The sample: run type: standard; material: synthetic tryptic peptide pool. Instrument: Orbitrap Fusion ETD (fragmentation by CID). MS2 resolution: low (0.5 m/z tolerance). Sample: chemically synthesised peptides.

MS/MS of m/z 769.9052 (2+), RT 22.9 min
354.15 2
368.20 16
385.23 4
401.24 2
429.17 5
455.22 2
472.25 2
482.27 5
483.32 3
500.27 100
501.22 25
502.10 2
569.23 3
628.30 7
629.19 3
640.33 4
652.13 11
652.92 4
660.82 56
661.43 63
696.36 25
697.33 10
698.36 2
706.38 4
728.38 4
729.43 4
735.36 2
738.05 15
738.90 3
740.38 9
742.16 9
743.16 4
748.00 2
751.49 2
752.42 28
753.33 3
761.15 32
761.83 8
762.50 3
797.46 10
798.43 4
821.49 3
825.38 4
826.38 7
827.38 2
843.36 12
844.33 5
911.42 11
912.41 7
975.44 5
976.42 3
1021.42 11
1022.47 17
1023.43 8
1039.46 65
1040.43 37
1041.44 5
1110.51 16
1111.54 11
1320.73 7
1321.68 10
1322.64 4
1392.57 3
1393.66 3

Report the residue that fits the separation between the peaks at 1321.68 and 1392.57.
With a residue mass of 71.04, alanine (A) matches the gap of 70.89.

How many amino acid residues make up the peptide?
15 residues.

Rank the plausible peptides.
1) M(ox)APIAQNTPVPGQAK | firm, 99%

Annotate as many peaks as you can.
y4-18 at 385.23 | a4 at 401.24 | b4 at 429.17 | a5 at 472.25 | y5 at 500.27 | y5+i at 501.22 | b6 at 628.30 | b6+i at 629.19 | y13^2 at 660.82 | y7 at 696.36 | y7+i at 697.33 | precursor-18^2 at 761.15 | precursor-17^2 at 761.83 | y8 at 797.46 | y8+i at 798.43 | b8-18 at 825.38 | b8-17 at 826.38 | b8-17+i at 827.38 | b8 at 843.36 | b8+i at 844.33 | y9 at 911.42 | b10-18 at 1021.42 | b10-17 or y10-17 at 1022.47 | y10 or b10 at 1039.46 | y11 at 1110.51 | y11+i at 1111.54 | y13 at 1320.73 | b13 at 1321.68 | b13+i at 1322.64 | b14 at 1392.57 | b14+i at 1393.66

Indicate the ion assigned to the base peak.
m/z 500.27 represents y5, namely the last 5 residues (PGQAK), charge 1+.

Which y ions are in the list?
y5, y7, y8, y9, y11 and y13.

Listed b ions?
b4, b6, b8, b13 and b14.

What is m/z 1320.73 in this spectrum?
m/z 1320.73, ion y13, the last 13 residues (PIAQNTPVPGQAK), charge 1+.